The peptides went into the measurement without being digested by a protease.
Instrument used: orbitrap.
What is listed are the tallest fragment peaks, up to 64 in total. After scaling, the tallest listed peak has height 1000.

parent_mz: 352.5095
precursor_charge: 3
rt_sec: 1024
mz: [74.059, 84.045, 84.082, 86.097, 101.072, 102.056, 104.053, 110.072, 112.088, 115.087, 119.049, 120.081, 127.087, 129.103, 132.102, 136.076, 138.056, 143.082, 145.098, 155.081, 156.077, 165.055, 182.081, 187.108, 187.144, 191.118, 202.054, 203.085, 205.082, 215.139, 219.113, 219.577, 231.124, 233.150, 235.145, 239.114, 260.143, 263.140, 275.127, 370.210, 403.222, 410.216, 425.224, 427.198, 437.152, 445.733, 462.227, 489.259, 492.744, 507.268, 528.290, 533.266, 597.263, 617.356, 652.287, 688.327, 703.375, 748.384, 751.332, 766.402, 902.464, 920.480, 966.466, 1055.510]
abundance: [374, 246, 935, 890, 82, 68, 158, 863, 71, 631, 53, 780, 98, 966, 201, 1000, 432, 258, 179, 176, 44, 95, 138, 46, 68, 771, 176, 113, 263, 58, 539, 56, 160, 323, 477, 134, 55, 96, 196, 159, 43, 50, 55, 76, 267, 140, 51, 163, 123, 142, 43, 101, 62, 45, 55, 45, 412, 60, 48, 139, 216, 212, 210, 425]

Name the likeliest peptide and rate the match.
AAM[Oxidation]MKHHTL (strong, 85%) / AAMM[Oxidation]KHHTL (very weak, 10%)
Same sequence; the site is what is uncertain.

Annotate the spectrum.
immonium T at 74.059, immonium K-NH3 at 84.082, immonium L/I at 86.097, immonium M at 104.053, immonium H at 110.072, a(2) at 115.087, y(1) at 132.102, b(2) at 143.082, y(2)-H2O at 215.139, y(2) at 233.150, b(5)²⁺ at 275.127, y(3) at 370.210, internal-KHH at 403.222, y(4)-H2O at 489.259, y(8)²⁺ at 492.744, y(4) at 507.268, y(5)-H2O at 617.356, y(6)-H2O at 748.384, y(6) at 766.402, y(8)-CH4SO at 920.480, y(8)-H2O at 966.466, parent at 1055.510